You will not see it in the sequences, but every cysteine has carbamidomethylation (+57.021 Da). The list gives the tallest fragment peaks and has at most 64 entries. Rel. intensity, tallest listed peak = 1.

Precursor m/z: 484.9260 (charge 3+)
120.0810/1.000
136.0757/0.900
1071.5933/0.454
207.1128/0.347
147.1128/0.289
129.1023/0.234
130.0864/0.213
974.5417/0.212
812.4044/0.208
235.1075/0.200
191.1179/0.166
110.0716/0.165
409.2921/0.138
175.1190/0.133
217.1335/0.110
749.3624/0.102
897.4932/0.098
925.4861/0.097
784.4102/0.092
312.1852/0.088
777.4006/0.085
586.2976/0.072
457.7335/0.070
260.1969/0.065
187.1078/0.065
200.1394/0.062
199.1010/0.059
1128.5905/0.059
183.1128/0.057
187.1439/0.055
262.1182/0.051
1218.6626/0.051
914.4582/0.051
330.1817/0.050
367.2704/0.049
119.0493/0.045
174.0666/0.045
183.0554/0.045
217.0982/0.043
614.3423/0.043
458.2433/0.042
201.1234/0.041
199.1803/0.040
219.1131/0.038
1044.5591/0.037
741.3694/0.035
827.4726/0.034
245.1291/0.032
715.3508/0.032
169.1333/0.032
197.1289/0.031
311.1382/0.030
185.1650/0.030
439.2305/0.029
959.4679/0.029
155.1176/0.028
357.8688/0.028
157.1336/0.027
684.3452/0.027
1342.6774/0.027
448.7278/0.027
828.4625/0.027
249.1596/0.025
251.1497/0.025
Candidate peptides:
* YAFPFGRPEGALK, probability 0.99
Elemental formula: C70H101N17O17
Explained intensity: 62%
Cleavages seen: 6 of 12
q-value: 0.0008
Measured neutral mass: 1451.756 Da
Order not fixed by the main ion series: Y1-A2, G6-A11
Peak identities:
imm F 120.08
y1-H2O 129.10
y1-NH3 130.09
imm Y 136.08
y1 147.11
int. AF-CO 191.12
a2 207.11
b2-H2O 217.10
int. FP-CO 217.13
int. AF 219.11
b2 235.11
int. FP 245.13
y2 260.20
y10³⁺ 357.87
int. PFGRPE 684.35
y8 827.47
y9 974.54
y10 1071.59
y11 1218.66

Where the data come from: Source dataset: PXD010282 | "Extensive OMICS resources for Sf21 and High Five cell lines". The study covers Spodoptera frugiperda and Trichoplusia ni. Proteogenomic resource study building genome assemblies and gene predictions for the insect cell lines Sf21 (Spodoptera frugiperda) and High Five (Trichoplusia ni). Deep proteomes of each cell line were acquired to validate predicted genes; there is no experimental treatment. Sample details: strain: Sf21; material: cells; extract: tryptic peptides, high pH reversed-phase prefractionated; method: MaxQuant Andromeda peak list, HCD FTMS. The proteins had been digested by trypsin. Fragment peaks have been charge-reduced to 1+ wherever their charge could be determined.